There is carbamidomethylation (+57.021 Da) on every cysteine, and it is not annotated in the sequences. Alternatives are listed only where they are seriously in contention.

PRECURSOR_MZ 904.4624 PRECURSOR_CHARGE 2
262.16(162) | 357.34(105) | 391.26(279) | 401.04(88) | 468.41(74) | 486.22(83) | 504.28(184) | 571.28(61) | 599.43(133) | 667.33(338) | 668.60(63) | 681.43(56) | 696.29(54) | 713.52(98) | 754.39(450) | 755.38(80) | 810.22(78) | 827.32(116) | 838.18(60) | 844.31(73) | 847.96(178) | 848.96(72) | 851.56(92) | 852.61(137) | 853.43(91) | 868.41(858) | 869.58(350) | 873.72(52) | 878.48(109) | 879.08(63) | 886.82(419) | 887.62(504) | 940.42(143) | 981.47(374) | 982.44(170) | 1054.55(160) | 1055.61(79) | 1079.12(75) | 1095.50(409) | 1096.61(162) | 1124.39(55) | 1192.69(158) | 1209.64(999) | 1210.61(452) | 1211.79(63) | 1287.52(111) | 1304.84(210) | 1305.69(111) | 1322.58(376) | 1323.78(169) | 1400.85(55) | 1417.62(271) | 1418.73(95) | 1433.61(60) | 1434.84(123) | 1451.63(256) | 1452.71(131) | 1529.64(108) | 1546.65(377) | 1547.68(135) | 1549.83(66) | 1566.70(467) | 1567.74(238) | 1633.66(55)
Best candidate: LKDEINNLNSYIESR (confidence 0.99)
Chemical formula: C77H126N22O28 | Precursor error: -0.5 ppm | Matched intensity: 74% | Bonds covered: 14 of 14 | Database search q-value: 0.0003 | Precursor neutral mass: 1806.910 Da | Order not shown by the fragments: none
What each peak is:
ion	m/z
y2	262.16
y3	391.26
y4	504.28
y5	667.33
y6	754.39
y7	868.41
y8	981.47
y9	1095.50
y10	1209.64
y11	1322.58
y12	1451.63
y13	1566.70
y14 2+	847.96
b3	357.34
b4	486.22
b5	599.43
b6	713.52
b7	827.32
b8	940.42
b9	1054.55
b12	1417.62
b13	1546.65
b14	1633.66
y12-H2O	1433.61
y13-NH3	1549.83
b4-H2O	468.41
b6-NH3	696.29
b11-NH3	1287.52
y6 iso1	755.38
y7 iso1	869.58
y8 iso1	982.44
b9 iso1	1055.61
y9 iso1	1096.61
y10 iso1	1210.61
b12 iso1	1418.73
y12 iso1	1452.71
b13 iso1	1547.68
y13 iso1	1567.74

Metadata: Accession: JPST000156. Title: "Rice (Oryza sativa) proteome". The sample under study is from Oryza sativa. The sample: material: undifferentiated cultured cells; extract: tryptic digest. Digest: trypsin. Run on LTQ Orbitrap. Expect fragment mass errors of up to 0.5 m/z.